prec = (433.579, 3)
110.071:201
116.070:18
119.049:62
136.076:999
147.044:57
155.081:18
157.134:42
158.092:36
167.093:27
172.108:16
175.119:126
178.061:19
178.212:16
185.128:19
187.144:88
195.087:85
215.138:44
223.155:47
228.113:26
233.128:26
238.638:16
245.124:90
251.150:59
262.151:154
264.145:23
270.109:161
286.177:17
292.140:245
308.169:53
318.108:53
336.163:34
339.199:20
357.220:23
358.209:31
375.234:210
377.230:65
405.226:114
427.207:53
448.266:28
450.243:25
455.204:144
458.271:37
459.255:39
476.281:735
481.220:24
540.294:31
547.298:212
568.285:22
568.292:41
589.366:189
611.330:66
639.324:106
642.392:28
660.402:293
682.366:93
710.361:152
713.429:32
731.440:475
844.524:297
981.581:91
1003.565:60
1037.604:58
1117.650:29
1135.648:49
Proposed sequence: YPGHLAAITLSR, probability 0.99
Elemental formula: C59H95N17O16; Calculated mass: 1297.7143 Da; Intensity explained: 88%; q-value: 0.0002
Fragment ions:
110.071:201 imm. H
116.070:18 none
119.049:62 none
136.076:999 imm. Y
147.044:57 none
155.081:18 int PG
157.134:42 int LA-CO
158.092:36 y1-NH3
167.093:27 int GH-CO
172.108:16 none
175.119:126 y1
178.061:19 none
178.212:16 none
185.128:19 int LA
187.144:88 int IT-CO
195.087:85 int GH
215.138:44 int IT
223.155:47 int HL-CO
228.113:26 none
233.128:26 a2
238.638:16 none
245.124:90 y2-NH3
251.150:59 int HL
262.151:154 y2
264.145:23 none
270.109:161 none
286.177:17 int AIT
292.140:245 int PGH
308.169:53 int GHL
318.108:53 none
336.163:34 none
339.199:20 none
357.220:23 y3-H2O
358.209:31 y3-NH3
375.234:210 y3
377.230:65 none
405.226:114 int PGHL
427.207:53 a4
448.266:28 none
450.243:25 none
455.204:144 b4
458.271:37 y4-H2O
459.255:39 y4-NH3
476.281:735 y4
481.220:24 none
540.294:31 a5
547.298:212 int PGHLAA
568.285:22 b5
568.292:41 none
589.366:189 y5
611.330:66 a6
639.324:106 b6
642.392:28 y6-H2O
660.402:293 y6
682.366:93 a7
710.361:152 b7
713.429:32 y7-H2O
731.440:475 y7
844.524:297 y8
981.581:91 y9
1003.565:60 none
1037.604:58 none
1117.650:29 y11-H2O
1135.648:49 y11

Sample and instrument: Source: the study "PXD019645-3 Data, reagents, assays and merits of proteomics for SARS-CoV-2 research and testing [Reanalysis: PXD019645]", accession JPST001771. Experimental condition: material: cells. The digest was prepared with trypsin. The measurements were made on Orbitrap Fusion Lumos.